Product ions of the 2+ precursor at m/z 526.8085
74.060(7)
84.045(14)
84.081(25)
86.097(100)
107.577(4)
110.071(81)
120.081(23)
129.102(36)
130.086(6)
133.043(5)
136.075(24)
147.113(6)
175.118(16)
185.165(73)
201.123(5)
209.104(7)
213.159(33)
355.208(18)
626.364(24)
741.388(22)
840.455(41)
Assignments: {"y1": 147.113, "y3": 355.208, "y6": 626.364, "y7": 741.388, "y8": 840.455, "b2": 213.159, "y1-H2O": 129.102, "y1-NH3": 130.086, "y2-NH3": 201.123, "a2": 185.165, "int HA": 209.104, "imm T": 74.060, "imm K-NH3": 84.081, "imm L/I": 86.097, "imm H": 110.071}
Assignment: LVVDTGIHAK
Probability: 0.99
Modifications: none
Formula: C47H81N13O14
Error: -0.1 ppm
Intensity explained: 85%
Protein match: Uncharacterized protein (DPMN_162629, A0A9D4ERV6)
Species: Dreissena polymorpha
Neutral mass: 1051.602 Da
Stretches of unproven order: L1-V2, T5-I7, H8-A9

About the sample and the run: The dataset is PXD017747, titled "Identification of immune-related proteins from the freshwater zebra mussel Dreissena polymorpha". Species of origin: Dreissena polymorpha. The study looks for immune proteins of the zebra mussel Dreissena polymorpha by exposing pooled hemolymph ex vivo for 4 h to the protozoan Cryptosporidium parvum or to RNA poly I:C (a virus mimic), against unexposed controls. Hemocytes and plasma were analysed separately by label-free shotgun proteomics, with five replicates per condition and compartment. The proteins were cleaved with trypsin. Instrument | Q Exactive HF.